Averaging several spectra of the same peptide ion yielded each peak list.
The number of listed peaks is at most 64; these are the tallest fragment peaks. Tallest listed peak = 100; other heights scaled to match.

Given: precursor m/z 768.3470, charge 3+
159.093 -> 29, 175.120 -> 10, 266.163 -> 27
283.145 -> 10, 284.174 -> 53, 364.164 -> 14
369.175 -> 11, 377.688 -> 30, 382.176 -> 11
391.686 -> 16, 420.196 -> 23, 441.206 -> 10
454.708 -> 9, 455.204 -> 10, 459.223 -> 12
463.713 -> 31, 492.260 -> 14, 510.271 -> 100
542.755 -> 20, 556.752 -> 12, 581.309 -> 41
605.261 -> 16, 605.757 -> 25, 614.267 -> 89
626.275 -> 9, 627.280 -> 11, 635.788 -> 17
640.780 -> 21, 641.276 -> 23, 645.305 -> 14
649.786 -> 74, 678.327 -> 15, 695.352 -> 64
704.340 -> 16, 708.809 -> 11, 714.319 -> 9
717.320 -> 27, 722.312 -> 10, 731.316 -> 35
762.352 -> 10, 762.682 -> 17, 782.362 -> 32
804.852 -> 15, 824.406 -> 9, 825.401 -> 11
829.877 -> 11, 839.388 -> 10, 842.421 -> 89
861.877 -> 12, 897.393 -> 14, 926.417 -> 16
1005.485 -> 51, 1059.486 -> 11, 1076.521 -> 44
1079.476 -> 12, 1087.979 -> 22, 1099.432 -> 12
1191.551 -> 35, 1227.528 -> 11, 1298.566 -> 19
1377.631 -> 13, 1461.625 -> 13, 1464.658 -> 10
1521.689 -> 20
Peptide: KGSGEWHGSWDAYFNAPEHK (prob. 0.99)
Mods: none | Formula: C105H139N29O31 | Protein's organism: Escherichia coli | Residues the ladder does not order: G2-E5, P17-E18, H19-K20
Explained peaks: y2 = 284.174, y4 = 510.271, y5 = 581.309, y6 = 695.352, y7 = 842.421, y8 = 1005.485, y9 = 1076.521, y10 = 1191.551, y11 = 1377.631, y12 = 1464.658, y13 = 1521.689, y14++ = 829.877, y19++ = 1087.979, b5 = 459.223, b6 = 645.305, b7 = 782.362, b7++ = 391.686, b8 = 839.388, b8++ = 420.196, b9 = 926.417, b9++ = 463.713, b10++ = 556.752, b11 = 1227.528, b11++ = 614.267, b12 = 1298.566, b12++ = 649.786, b13 = 1461.625, b13++ = 731.316, b14++ = 804.852, b15++ = 861.877, b16++ = 897.393, y2-H2O = 266.163, y4-H2O = 492.260, y6-NH3 = 678.327, y7-H2O = 824.406, y7-NH3 = 825.401, b9-H2O++ = 454.708, b9-NH3++ = 455.204, b11-H2O++ = 605.261, b11-NH3++ = 605.757, b12-H2O++ = 640.780, b12-NH3++ = 641.276, b13-H2O++ = 722.312, precursor-H2O+++ = 762.352, precursor-NH3+++ = 762.682, internal NAP = 283.145, internal PEH = 364.164, internal AYF = 382.176, imm(W) = 159.093

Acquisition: This sample is of Escherichia coli origin. Peptides were fragmented with HCD.